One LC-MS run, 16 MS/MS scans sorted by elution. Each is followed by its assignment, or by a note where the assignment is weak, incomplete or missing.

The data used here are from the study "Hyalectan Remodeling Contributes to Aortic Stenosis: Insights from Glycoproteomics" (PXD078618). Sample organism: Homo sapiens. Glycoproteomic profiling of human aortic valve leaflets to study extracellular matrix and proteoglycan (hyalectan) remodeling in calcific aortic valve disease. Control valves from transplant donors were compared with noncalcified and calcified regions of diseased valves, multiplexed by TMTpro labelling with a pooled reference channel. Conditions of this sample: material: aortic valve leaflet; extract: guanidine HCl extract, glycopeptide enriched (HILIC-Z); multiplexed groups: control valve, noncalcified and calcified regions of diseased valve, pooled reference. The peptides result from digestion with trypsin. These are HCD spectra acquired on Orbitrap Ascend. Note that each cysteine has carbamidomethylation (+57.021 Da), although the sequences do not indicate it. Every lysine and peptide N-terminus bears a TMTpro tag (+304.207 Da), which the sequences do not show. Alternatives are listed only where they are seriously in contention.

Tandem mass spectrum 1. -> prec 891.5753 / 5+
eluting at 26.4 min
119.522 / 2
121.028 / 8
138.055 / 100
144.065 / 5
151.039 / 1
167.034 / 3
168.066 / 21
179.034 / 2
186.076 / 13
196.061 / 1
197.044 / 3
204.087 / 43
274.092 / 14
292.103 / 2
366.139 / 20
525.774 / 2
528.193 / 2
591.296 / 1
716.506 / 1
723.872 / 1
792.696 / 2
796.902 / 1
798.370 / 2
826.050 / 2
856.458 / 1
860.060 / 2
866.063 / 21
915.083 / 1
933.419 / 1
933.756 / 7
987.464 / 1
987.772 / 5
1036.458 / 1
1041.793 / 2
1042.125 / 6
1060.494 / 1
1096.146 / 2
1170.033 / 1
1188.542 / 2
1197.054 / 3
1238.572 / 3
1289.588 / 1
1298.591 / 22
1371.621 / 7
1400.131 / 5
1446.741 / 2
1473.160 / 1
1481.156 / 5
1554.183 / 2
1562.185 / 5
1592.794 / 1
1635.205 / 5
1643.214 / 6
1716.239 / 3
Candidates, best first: not identified

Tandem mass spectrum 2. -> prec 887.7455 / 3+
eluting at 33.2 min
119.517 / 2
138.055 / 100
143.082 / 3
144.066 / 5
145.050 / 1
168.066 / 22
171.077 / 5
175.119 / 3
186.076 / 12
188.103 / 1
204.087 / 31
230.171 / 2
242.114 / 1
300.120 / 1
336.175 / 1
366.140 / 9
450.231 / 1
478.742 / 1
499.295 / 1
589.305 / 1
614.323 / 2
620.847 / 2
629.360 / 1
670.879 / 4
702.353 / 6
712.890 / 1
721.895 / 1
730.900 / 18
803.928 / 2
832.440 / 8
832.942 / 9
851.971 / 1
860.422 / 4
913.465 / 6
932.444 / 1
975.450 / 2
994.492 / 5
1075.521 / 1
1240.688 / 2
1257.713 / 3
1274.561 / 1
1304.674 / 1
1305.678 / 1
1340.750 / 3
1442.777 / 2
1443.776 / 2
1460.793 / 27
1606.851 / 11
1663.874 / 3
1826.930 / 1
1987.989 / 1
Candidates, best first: none found

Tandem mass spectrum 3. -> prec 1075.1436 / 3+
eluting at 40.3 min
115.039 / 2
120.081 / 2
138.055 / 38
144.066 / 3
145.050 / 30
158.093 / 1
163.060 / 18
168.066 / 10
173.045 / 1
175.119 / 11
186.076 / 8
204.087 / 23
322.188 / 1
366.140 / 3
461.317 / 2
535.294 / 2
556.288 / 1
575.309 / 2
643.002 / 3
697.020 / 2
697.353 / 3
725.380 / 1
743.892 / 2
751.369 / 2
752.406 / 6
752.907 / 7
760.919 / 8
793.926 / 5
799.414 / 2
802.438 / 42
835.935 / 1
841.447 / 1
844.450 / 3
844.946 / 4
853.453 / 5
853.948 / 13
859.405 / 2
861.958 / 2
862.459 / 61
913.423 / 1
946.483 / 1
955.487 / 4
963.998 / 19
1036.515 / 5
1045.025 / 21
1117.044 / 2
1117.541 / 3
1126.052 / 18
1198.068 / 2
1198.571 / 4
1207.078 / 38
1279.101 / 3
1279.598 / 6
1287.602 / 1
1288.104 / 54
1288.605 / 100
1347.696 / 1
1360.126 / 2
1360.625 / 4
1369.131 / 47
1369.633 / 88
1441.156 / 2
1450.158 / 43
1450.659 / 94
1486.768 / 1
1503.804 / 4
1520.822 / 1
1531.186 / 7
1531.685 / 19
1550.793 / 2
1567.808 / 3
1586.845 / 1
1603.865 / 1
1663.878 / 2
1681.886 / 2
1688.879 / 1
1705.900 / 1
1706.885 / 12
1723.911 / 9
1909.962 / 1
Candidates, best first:
* RFN(HexNAc2Hex8)GSVSFFR (high)
PTMs: an N-glycan of composition HexNAc2Hex8 on N3
Monoisotopic mass: 3222.4034 Da
From protein: Microfibril-associated glycoprotein 4 (MFAP4, P55083)
Location: 85-94
Matched peaks: y_1 (175.119) | y_2 (322.188) | y_4 (556.288) | y_7 (799.414) | b_1 (461.317) | y_1-NH3 (158.093) | HexNAc fragment oxonium (138.055) | HexNAc fragment oxonium (144.066) | HexNAc-2H2O oxonium (168.066) | HexNAc-H2O oxonium (186.076) | HexNAc oxonium (204.087) | HexHexNAc oxonium (366.140) | Y1+++ (575.309) | Y2+++ (643.002) | Y3+++ (697.020) | Y0++ (760.919) | Y1++ (862.459) | Y2++ (963.998) | Y3++ (1045.025) | Y4++ (1126.052) | Y5++ (1207.078) | Y0 (1520.822) | Y1 (1723.911) | imm. F (120.081) | Y3+++ M+1 (697.353)

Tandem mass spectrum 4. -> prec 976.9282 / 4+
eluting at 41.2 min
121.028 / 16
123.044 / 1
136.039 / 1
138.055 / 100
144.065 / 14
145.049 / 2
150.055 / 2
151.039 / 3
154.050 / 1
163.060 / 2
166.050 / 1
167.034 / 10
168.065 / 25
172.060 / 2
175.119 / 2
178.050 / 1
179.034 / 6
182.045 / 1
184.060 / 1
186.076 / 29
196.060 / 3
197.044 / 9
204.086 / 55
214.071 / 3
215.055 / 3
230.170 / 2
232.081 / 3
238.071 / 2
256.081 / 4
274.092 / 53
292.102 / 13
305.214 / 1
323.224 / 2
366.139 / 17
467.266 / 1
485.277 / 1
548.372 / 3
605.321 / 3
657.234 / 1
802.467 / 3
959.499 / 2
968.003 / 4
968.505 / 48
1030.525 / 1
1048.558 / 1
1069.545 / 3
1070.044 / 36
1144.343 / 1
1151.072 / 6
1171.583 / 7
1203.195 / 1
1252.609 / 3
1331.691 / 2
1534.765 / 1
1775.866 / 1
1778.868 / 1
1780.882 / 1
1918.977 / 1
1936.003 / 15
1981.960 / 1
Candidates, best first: none found

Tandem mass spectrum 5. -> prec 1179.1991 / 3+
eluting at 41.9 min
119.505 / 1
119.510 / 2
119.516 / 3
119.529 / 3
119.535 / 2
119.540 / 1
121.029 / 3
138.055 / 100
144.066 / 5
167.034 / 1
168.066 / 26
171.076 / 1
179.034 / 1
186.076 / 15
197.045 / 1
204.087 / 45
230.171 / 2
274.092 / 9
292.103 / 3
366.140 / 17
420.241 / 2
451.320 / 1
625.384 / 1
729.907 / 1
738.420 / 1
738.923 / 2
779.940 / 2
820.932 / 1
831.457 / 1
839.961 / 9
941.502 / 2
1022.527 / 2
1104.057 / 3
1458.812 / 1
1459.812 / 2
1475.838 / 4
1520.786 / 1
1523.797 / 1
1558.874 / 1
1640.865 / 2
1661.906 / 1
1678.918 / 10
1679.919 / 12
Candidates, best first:
* DFVNASSK, glycosylated (about 2060 Da of glycan, composition uncertain) (high)
Matched peaks: y_1 (451.320) | y_3 (625.384) | b_1 (420.241) | HexNAc fragment oxonium (138.055) | HexNAc fragment oxonium (144.066) | HexNAc-2H2O oxonium (168.066) | HexNAc-H2O oxonium (186.076) | HexNAc oxonium (204.087) | NeuAc-H2O oxonium (274.092) | NeuAc oxonium (292.103) | HexHexNAc oxonium (366.140) | Y0++ (738.420) | Y1++ (839.961) | Y2++ (941.502) | Y3++ (1022.527) | Y0 (1475.838) | Y1 (1678.918) | Y0++ M+1 (738.923) | Y1 M+1 (1679.919)

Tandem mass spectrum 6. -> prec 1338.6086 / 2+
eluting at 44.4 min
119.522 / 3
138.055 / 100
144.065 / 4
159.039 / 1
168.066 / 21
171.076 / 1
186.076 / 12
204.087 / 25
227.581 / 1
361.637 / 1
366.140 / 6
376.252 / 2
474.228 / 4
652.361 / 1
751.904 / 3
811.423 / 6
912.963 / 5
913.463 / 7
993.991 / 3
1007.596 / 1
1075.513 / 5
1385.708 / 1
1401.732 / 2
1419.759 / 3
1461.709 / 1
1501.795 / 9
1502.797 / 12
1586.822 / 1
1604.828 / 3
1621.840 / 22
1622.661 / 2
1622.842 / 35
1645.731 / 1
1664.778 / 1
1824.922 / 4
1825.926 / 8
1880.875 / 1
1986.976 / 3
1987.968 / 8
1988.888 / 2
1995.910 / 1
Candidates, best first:
* AEFN(HexNAc3Hex4)LTTYR (high)
PTMs: an N-glycan of composition HexNAc3Hex4 on N4
Monoisotopic mass: 2675.2020 Da
From protein: Collagen alpha-6(VI) chain (COL6A6, A6NMZ7)
Location: 2031-2039
Matched peaks: b_1 (376.252) | b_3 (652.361) | HexNAc fragment oxonium (138.055) | HexNAc fragment oxonium (144.065) | HexNAc-2H2O oxonium (168.066) | HexNAc-H2O oxonium (186.076) | HexNAc oxonium (204.087) | HexHexNAc oxonium (366.140) | Y1++ (811.423) | Y2++ (912.963) | Y3++ (993.991) | Y1 (1621.840) | Y2 (1824.922) | Y3 (1986.976) | Y2++ M+1 (913.463) | Y1 M+1 (1622.842) | Y2 M+1 (1825.926)

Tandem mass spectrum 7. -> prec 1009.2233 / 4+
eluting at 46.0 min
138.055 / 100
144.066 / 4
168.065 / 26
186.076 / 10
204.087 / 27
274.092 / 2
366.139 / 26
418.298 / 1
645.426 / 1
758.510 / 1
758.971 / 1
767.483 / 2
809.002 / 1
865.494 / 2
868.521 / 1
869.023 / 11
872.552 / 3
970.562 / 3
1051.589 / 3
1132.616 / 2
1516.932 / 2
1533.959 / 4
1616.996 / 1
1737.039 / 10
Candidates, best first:
* LLNINPNK carrying about 2499 Da of N-glycan of unsettled composition, taking the precursor as the M+1 isotope peak (high)
Matched peaks: b_1 (418.298) | b_3 (645.426) | b_4 (758.510) | b_5 (872.552) | HexNAc fragment oxonium (138.055) | HexNAc fragment oxonium (144.066) | HexNAc-2H2O oxonium (168.065) | HexNAc-H2O oxonium (186.076) | HexNAc oxonium (204.087) | HexHexNAc oxonium (366.139) | Y0++ (767.483) | Y1++ (869.023) | Y2++ (970.562) | Y3++ (1051.589) | Y4++ (1132.616) | Y0 (1533.959) | Y1 (1737.039)

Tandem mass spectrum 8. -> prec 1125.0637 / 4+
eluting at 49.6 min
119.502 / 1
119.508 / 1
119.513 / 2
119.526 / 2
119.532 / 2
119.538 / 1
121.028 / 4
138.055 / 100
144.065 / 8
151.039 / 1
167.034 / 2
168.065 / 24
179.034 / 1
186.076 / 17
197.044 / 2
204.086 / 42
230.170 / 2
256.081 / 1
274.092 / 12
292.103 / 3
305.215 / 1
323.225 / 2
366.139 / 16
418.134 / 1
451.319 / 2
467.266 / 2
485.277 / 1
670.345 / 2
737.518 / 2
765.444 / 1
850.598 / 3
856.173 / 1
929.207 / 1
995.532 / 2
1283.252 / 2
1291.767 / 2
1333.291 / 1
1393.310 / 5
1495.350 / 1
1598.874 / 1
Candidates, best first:
* KIPAIN(HexNAc4Hex5NeuAc1)QTITEANEK as its M+1 isotope (high)
PTMs: an N-glycan of composition HexNAc4Hex5NeuAc1 on N6
Monoisotopic mass: 4495.2031 Da
From protein: Laminin subunit gamma-1 (LAMC1, P11047)
Location: 1390-1404
Matched peaks: y_1 (451.319) | y_4 (765.444) | y_6 (995.532) | b_1 (737.518) | b_2 (850.598) | HexNAc fragment oxonium (138.055) | HexNAc fragment oxonium (144.065) | HexNAc-2H2O oxonium (168.065) | HexNAc-H2O oxonium (186.076) | HexNAc oxonium (204.086) | NeuAc-H2O oxonium (274.092) | NeuAc oxonium (292.103) | HexHexNAc oxonium (366.139) | Y1+++ (929.207) | Y0++ (1291.767) | Y1++ (1393.310) | cleaved tag (305.215)

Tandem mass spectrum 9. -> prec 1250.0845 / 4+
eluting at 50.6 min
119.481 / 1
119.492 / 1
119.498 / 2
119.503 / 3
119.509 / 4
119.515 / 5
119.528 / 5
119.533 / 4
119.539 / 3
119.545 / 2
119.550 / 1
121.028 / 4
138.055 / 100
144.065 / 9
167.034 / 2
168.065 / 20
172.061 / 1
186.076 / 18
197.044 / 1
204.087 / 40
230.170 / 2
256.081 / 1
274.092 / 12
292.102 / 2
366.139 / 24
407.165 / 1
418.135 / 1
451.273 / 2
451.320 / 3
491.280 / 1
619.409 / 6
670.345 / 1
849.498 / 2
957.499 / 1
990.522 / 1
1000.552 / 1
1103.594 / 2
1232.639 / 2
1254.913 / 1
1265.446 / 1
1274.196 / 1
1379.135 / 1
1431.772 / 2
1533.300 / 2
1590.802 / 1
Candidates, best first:
* ADGTVNQIEGEATPVNLTEPAK with an N-glycan of about 2134 Da, composition not settled, taking the precursor as the M+1 isotope peak (high)
Matched peaks: y_1 (451.320) | y_3 (619.409) | y_5 (849.498) | b_2 (491.280) | b_7 (990.522) | b_8 (1103.594) | b_9 (1232.639) | b_13 (1590.802) | HexNAc fragment oxonium (138.055) | HexNAc fragment oxonium (144.065) | HexNAc-2H2O oxonium (168.065) | HexNAc-H2O oxonium (186.076) | HexNAc oxonium (204.087) | HexHexNAc oxonium (366.139) | Y0++ (1431.772) | Y1++ (1533.300)

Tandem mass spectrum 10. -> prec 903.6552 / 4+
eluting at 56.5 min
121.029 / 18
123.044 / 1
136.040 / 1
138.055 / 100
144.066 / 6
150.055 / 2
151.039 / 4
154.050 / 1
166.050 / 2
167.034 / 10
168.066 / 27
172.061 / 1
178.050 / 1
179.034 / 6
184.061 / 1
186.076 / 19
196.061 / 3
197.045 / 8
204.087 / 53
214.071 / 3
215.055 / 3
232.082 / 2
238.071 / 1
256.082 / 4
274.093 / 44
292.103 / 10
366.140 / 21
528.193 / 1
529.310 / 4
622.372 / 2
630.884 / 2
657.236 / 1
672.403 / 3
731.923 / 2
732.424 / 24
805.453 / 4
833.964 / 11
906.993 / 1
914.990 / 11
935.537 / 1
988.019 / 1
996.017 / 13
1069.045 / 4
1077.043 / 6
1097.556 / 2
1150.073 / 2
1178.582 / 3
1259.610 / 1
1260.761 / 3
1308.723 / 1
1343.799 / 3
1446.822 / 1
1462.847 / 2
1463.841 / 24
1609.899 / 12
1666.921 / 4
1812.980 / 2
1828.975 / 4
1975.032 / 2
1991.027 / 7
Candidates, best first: not identified

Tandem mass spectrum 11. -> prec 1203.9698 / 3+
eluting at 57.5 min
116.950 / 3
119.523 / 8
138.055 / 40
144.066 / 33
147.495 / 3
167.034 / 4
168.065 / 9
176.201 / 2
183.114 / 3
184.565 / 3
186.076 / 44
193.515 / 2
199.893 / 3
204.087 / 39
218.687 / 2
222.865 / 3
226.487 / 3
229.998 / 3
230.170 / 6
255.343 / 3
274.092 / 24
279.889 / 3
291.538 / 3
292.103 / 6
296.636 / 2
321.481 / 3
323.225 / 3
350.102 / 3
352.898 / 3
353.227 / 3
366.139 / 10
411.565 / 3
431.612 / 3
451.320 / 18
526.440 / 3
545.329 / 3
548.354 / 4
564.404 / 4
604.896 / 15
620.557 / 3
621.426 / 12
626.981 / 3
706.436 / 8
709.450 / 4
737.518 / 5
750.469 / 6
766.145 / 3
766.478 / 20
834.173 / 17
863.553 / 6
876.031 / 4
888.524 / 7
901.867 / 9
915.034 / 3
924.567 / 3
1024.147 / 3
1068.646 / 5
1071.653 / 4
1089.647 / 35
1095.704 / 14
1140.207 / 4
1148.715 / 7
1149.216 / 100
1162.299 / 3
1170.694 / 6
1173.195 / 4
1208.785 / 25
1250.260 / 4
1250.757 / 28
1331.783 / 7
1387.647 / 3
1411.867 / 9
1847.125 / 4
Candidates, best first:
* KSATVIPEIEGIK with O-linked sugar of composition HexNAc2Hex2NeuAc2 (+1312.455 Da); the site is not settled (high)
Matched peaks: y_1 (451.320) | y_2 (564.404) | y_3 (621.426) | y_4 (750.469) | y_5 (863.553) | y_7 (1089.647) | y_7++ (545.329) | b_1 (737.518) | b_5 (1095.704) | b_5++ (548.354) | b_6 (1208.785) | b_6++ (604.896) | b_12 (1847.125) | HexNAc fragment oxonium (138.055) | HexNAc fragment oxonium (144.066) | HexNAc-2H2O oxonium (168.065) | HexNAc-H2O oxonium (186.076) | HexNAc oxonium (204.087) | NeuAc-H2O oxonium (274.092) | NeuAc oxonium (292.103) | HexHexNAc oxonium (366.139) | Y0+++ (766.478) | Y1+++ (834.173) | Y0++ (1149.216) | Y1++ (1250.757)

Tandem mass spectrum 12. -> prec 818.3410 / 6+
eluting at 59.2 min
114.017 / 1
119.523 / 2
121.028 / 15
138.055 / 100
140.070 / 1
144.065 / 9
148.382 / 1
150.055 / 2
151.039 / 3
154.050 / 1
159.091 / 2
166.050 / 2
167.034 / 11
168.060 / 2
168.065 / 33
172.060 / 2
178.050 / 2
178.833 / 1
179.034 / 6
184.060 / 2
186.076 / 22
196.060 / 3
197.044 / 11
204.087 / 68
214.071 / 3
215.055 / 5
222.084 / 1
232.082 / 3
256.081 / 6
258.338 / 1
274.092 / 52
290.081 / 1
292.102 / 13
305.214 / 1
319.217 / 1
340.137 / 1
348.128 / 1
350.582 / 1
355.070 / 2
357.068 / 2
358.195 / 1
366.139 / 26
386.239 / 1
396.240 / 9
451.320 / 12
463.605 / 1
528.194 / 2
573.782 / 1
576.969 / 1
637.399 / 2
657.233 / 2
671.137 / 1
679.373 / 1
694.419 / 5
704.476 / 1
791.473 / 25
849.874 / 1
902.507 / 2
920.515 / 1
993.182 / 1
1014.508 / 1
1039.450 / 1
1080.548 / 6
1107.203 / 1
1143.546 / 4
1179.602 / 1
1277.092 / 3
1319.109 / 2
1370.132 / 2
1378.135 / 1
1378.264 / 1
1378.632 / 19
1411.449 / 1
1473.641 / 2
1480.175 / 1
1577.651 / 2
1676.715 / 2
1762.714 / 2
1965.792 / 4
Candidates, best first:
* GNFSTEGCGCVCEPGWK with an N-glycan of about 2352 Da, composition not settled (high)
Matched peaks: y_1 (451.320) | y_2 (637.399) | y_3 (694.419) | y_4 (791.473) | y_4++ (396.240) | y_5 (920.515) | y_6 (1080.548) | y_15++ (1039.450) | b_11 (1473.641) | b_13 (1762.714) | y_5-H2O (902.507) | HexNAc fragment oxonium (138.055) | HexNAc fragment oxonium (144.065) | HexNAc-2H2O oxonium (168.065) | HexNAc-H2O oxonium (186.076) | HexNAc oxonium (204.087) | NeuAc-H2O oxonium (274.092) | NeuAc oxonium (292.102) | HexHexNAc oxonium (366.139) | Hex2HexNAc oxonium (528.194) | HexHexNAcNeuAc oxonium (657.233) | Y0++ (1277.092) | Y2++ (1480.175) | internal CE (290.081) | imm. W (159.091) | cleaved tag (305.214)

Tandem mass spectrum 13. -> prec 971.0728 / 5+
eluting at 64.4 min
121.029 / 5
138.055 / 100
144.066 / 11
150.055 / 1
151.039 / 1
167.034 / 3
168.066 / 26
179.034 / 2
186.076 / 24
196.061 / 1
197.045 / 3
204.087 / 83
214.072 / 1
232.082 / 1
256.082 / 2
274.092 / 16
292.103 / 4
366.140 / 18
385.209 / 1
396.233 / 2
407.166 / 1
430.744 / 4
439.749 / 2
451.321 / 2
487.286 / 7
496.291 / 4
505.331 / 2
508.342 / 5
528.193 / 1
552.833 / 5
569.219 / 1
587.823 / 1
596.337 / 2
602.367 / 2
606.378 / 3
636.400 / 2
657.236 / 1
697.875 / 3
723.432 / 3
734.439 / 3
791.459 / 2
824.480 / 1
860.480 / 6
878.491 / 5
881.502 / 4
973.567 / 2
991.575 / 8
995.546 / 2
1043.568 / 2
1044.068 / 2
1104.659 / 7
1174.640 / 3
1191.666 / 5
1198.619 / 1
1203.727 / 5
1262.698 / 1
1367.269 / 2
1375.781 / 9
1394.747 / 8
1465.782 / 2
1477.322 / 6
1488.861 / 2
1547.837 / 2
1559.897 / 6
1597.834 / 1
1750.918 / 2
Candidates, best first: none found

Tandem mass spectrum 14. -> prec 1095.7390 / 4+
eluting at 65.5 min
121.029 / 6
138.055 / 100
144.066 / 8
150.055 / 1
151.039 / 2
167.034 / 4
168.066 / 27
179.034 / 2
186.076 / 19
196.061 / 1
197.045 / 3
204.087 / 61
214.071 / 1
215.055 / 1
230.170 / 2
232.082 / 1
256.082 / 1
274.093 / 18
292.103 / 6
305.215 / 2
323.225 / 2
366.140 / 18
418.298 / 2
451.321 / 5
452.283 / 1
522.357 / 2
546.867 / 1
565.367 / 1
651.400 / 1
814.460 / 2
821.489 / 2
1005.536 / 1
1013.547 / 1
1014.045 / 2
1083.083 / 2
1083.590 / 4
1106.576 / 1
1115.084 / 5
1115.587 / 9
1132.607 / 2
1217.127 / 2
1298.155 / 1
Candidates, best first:
* FLNDTM(ox)AVYEAK plus an N-glycan near 2353 Da; its composition is open, taking the precursor as the M+1 isotope peak (high)
Matched peaks: y_1 (451.321) | y_2 (522.357) | y_3 (651.400) | y_4 (814.460) | b_1 (452.283) | b_2 (565.367) | HexNAc fragment oxonium (138.055) | HexNAc fragment oxonium (144.066) | HexNAc-2H2O oxonium (168.066) | HexNAc-H2O oxonium (186.076) | HexNAc oxonium (204.087) | HexHexNAc oxonium (366.140) | Y0++ (1013.547) | Y1++ (1115.084) | cleaved tag (305.215) | Y0++ M+1 (1014.045) | Y1++ M+1 (1115.587)

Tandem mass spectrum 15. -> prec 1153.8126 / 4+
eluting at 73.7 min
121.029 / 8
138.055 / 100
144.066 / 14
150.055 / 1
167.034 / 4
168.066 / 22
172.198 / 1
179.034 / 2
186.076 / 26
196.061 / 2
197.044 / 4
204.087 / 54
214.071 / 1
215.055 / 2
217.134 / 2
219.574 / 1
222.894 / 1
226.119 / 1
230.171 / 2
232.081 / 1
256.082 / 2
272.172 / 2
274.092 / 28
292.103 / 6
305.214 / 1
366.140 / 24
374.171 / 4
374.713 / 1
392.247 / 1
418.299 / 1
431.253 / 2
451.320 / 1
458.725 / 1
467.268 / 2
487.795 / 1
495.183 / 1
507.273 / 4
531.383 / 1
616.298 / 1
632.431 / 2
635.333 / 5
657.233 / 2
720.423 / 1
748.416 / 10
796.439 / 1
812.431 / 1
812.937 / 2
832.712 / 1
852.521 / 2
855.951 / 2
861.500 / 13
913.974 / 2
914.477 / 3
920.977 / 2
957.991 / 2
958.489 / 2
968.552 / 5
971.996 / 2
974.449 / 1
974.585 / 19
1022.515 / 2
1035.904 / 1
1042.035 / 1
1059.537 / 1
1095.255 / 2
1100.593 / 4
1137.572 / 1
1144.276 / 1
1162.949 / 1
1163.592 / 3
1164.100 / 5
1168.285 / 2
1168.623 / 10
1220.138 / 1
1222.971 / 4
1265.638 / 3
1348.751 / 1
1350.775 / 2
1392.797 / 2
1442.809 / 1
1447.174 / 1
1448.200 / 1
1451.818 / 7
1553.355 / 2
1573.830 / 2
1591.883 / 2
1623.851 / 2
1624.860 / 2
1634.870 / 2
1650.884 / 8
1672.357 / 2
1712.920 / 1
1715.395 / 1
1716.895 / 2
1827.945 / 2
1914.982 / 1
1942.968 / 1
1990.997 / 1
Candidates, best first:
* SDQLILPFELESPNVATSSDSGTRK with O-linked sugar of composition HexNAc2Hex2NeuAc2 (+1312.455 Da) (unlocalised) (high)
Matched peaks: y_1 (451.320) | y_5 (852.521) | y_13 (1623.851) | y_13++ (812.431) | y_14++ (855.951) | y_19++ (1163.592) | y_20++ (1220.138) | b_1 (392.247) | b_2 (507.273) | b_3 (635.333) | b_4 (748.416) | b_5 (861.500) | b_6 (974.585) | b_10-H2O (1442.809) | a_4 (720.423) | HexNAc fragment oxonium (138.055) | HexNAc fragment oxonium (144.066) | HexNAc-2H2O oxonium (168.066) | HexNAc-H2O oxonium (186.076) | HexNAc oxonium (204.087) | NeuAc-H2O oxonium (274.092) | NeuAc oxonium (292.103) | HexHexNAc oxonium (366.140) | HexHexNAcNeuAc oxonium (657.233) | Y0+++ (1100.593) | Y1+++ (1168.285) | internal PFE (374.171) | internal PFELE (616.298) | cleaved tag (305.214) | y_13++ M+1 (812.937) | y_19++ M+1 (1164.100) | y_13 M+1 (1624.860)

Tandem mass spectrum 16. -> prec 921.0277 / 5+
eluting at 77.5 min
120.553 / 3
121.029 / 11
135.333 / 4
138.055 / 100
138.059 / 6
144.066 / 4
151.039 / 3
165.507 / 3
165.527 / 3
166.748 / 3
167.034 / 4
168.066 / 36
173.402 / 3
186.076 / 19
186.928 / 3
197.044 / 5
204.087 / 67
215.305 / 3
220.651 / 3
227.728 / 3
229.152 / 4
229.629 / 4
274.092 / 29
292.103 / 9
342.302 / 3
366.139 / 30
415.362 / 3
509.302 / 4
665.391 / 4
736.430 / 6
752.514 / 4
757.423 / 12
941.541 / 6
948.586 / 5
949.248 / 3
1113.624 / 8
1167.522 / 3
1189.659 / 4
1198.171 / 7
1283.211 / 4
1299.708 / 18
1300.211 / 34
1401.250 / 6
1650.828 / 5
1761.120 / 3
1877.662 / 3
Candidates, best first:
* GFGVAIVGN(HexNAc4Hex5NeuAc2)YTAALPTEAALR as its M+1 isotope (high)
PTMs: an N-glycan of composition HexNAc4Hex5NeuAc2 on N9
Monoisotopic mass: 4599.0956 Da
From protein: N-acetylmuramoyl-L-alanine amidase (PGLYRP2, Q96PD5)
Location: 477-497
Matched peaks: y_7 (757.423) | y_9 (941.541) | y_11 (1113.624) | b_2 (509.302) | b_4 (665.391) | b_5 (736.430) | b_7 (948.586) | HexNAc fragment oxonium (138.055) | HexNAc fragment oxonium (144.066) | HexNAc-2H2O oxonium (168.066) | HexNAc-H2O oxonium (186.076) | HexNAc oxonium (204.087) | NeuAc-H2O oxonium (274.092) | NeuAc oxonium (292.103) | HexHexNAc oxonium (366.139) | Y0++ (1198.171) | Y1++ (1299.708) | Y2++ (1401.250) | Y1++ M+1 (1300.211)